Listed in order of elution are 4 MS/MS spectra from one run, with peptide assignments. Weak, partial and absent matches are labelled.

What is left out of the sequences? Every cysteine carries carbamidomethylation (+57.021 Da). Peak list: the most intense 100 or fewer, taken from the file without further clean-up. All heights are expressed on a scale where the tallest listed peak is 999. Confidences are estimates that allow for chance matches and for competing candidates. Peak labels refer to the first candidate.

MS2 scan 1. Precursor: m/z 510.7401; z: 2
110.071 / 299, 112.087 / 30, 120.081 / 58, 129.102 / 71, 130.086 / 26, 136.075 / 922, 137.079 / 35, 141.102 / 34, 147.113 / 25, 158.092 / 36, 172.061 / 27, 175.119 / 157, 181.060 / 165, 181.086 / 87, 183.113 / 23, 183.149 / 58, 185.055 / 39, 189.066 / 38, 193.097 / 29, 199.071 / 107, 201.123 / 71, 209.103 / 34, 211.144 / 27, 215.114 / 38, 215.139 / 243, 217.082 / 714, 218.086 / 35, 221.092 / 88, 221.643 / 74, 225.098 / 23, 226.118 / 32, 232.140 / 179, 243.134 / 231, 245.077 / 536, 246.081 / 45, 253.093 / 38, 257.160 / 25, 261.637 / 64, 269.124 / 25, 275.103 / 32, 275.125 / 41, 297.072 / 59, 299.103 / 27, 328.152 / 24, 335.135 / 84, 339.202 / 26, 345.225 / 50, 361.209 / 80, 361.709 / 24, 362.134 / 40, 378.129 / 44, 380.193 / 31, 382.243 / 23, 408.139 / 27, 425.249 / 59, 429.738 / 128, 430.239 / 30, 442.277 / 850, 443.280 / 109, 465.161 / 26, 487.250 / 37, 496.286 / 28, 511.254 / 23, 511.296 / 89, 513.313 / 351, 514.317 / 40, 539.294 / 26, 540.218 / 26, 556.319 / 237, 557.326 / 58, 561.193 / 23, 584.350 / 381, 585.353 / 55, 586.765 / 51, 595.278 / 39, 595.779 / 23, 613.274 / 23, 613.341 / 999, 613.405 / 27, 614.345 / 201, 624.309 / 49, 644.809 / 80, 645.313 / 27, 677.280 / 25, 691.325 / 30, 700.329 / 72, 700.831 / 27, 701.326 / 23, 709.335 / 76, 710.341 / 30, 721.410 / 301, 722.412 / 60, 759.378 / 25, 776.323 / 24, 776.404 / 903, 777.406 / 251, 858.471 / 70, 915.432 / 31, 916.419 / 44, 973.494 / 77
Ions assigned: immonium R-NH3 at 112.087, immonium Y at 136.075, immonium Y 13C at 137.079, y_1-NH3 at 158.092, y_1 at 175.119, int. PI-CO at 183.149, int. YG-CO at 193.097, int. PI at 211.144, y_2-NH3 at 215.114, a_2 at 217.082, a_2 13C at 218.086, int. YG at 221.092, y_4++ at 221.643, y_2 at 232.140, b_2 at 245.077, b_2 13C at 246.081, int. GNP at 269.124, int. YGN at 335.135, y_3 at 345.225, y_7-NH3++ at 380.193, b_3 at 408.139, y_4-NH3 at 425.249, y_4 at 442.277, y_4 13C at 443.280, b_4 at 465.161, y_5-NH3 at 539.294, y_5 at 556.319, y_5 13C at 557.326, b_5-H2O at 561.193, y_6 at 613.341, y_6 13C at 614.345, y_7-NH3 at 759.378, y_7 at 776.404, y_7 13C at 777.406
Peptide: DEYGNPIGR [high]
Theoretical neutral mass: 1019.4672 Da

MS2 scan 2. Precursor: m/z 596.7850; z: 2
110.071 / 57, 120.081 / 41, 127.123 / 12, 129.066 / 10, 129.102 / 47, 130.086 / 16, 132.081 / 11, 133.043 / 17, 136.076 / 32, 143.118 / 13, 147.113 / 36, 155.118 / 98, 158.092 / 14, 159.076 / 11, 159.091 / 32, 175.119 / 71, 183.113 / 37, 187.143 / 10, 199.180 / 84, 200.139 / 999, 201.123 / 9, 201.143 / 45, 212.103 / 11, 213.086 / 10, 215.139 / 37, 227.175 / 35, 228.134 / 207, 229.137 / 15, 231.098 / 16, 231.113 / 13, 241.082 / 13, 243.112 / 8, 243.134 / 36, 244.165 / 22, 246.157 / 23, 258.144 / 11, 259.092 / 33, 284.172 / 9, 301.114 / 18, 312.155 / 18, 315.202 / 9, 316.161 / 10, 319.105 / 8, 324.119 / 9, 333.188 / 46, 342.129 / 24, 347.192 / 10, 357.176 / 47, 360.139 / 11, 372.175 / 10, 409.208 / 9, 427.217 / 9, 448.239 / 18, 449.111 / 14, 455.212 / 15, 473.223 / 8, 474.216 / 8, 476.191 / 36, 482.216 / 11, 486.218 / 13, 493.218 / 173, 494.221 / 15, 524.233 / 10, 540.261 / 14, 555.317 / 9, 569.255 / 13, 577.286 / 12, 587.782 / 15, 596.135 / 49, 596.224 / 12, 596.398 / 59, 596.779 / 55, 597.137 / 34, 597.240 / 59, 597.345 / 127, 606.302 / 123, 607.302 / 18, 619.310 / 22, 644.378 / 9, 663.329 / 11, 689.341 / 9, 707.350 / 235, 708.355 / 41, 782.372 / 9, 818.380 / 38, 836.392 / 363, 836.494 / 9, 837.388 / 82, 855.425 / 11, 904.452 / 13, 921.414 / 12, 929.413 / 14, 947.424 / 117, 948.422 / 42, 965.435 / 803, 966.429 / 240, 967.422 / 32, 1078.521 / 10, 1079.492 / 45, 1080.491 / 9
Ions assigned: y_1-H2O at 129.102, y_1-NH3 at 130.086, y_1 at 147.113, a_2 at 200.139, a_2 13C at 201.143, int. LE-CO at 215.139, b_2 at 228.134, b_2 13C at 229.137, int. LE at 243.134, y_2-H2O at 258.144, b_3 at 357.176, y_7-H2O++ at 474.216, precursor-H2O++ at 587.782, y_6-H2O at 818.380, y_6 at 836.392, y_6 13C at 837.388, y_7-H2O at 947.424, y_7-H2O 13C at 948.422, y_7 at 965.435, y_7 13C at 966.429, y_8 at 1078.521
Peptide: NLEM[Oxidation]REQEK [low]

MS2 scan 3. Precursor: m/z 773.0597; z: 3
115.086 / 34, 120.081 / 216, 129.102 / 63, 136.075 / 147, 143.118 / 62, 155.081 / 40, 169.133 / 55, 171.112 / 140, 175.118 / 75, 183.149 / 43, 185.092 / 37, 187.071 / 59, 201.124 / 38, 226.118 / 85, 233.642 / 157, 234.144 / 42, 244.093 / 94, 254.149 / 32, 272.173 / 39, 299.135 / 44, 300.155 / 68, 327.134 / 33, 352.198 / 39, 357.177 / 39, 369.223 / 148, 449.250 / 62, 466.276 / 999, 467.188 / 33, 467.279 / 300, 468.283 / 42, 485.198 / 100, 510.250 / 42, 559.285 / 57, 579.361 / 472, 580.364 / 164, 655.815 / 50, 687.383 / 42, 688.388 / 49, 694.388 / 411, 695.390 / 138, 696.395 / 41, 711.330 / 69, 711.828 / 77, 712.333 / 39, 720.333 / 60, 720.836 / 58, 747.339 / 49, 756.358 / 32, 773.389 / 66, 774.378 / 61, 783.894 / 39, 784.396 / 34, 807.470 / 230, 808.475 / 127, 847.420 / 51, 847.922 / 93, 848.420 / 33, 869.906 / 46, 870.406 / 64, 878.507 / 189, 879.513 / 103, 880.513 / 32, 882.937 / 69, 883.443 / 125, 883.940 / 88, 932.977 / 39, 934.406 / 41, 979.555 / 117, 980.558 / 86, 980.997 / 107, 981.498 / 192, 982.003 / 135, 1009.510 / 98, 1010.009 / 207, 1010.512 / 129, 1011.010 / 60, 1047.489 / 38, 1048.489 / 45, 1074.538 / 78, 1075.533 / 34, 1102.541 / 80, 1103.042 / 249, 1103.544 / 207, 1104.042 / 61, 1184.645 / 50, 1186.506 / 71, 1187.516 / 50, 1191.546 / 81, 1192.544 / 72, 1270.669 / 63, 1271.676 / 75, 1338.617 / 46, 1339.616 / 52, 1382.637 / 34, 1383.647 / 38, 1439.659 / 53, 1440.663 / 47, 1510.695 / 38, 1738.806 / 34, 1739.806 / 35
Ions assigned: none made
Peptide: unidentified

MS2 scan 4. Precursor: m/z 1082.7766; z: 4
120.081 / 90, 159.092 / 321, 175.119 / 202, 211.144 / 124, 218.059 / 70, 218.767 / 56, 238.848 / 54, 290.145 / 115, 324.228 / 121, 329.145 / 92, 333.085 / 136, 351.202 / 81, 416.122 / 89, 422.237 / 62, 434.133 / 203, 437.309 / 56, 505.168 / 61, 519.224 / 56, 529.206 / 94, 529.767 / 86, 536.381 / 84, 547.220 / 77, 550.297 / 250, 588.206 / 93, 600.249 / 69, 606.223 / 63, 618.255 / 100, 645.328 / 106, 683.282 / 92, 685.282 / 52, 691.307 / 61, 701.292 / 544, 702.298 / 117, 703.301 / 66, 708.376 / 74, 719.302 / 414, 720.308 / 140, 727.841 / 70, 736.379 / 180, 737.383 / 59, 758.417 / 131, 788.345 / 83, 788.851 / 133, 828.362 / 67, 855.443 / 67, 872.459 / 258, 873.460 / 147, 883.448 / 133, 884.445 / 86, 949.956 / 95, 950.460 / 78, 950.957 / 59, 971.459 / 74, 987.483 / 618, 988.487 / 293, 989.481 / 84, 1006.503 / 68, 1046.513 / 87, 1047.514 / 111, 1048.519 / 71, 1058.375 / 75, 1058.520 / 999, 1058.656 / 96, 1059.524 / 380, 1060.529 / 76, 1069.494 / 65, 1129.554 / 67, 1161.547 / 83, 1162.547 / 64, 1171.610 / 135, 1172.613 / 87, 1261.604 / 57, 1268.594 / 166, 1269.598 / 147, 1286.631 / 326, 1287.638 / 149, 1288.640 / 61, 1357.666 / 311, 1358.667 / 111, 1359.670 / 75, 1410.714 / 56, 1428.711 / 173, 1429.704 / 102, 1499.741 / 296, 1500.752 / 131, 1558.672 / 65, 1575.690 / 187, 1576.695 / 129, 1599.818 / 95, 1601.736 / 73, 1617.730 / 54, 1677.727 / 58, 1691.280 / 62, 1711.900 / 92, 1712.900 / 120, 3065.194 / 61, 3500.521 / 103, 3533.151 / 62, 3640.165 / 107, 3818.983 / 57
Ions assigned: immonium F at 120.081, immonium W at 159.092, y_1 at 175.119, int. PL at 211.144, b_2 at 218.059, y_2 at 290.145, int. PLI at 324.228, int. AAAD at 329.145, b_3 at 333.085, int. PPGV at 351.202, b_4-H2O at 416.122, int. PPGVA at 422.237, b_4 at 434.133, int. PLIL at 437.309, a_5 at 519.224, b_5-H2O at 529.206, y_9++ at 529.767, int. PLILV at 536.381, b_5 at 547.220, int. PPGVAQ at 550.297, b_6-H2O at 600.249, b_6 at 618.255, y_5 at 645.328, a_7 at 691.307, b_7-H2O at 701.292, b_7-H2O 13C at 702.298, b_7-H2O 13C2 at 703.301, b_7 at 719.302, b_7 13C at 720.308, y_6 at 758.417, y_7 at 872.459, y_7 13C at 873.460, y_8 at 987.483, y_8 13C at 988.487, y_9 at 1058.520, y_9 13C at 1059.524, y_9 13C2 at 1060.529, b_11 at 1069.494, y_10 at 1171.610, y_10 13C at 1172.613, b_13 at 1268.594, b_13 13C at 1269.598, y_11 at 1286.631, y_11 13C at 1287.638, y_11 13C2 at 1288.640, y_12 at 1357.666, y_12 13C at 1358.667, y_12 13C2 at 1359.670, y_13 at 1428.711, y_13 13C at 1429.704, y_14 at 1499.741, y_14 13C at 1500.752, b_15 at 1601.736, y_16 at 1711.900, y_16 13C at 1712.900
Peptide: CGDTIATPPGVAQWFYNN[Deamidated]GNEPLILVAAADIAN[Deamidated]NLNQLDR [medium]; or CGDTIATPPGVAQWFYNNGN[Deamidated]EPLILVAAADIAN[Deamidated]NLNQLDR [very low]; or CGDTIATPPGVAQWFYN[Deamidated]NGNEPLILVAAADIAN[Deamidated]NLNQLDR [very low]

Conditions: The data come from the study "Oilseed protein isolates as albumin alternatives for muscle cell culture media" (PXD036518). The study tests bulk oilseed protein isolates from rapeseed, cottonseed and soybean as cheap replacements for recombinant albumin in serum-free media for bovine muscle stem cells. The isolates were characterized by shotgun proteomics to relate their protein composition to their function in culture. Conditions of this sample: organism: Brassica napus; material: rapeseed protein isolate; extract: alkaline extraction, acid precipitation, soluble at pH 7.2, ultrafiltration 3 kDa. The proteins had been digested by trypsin. Measured on Orbitrap Exploris 480 (HCD).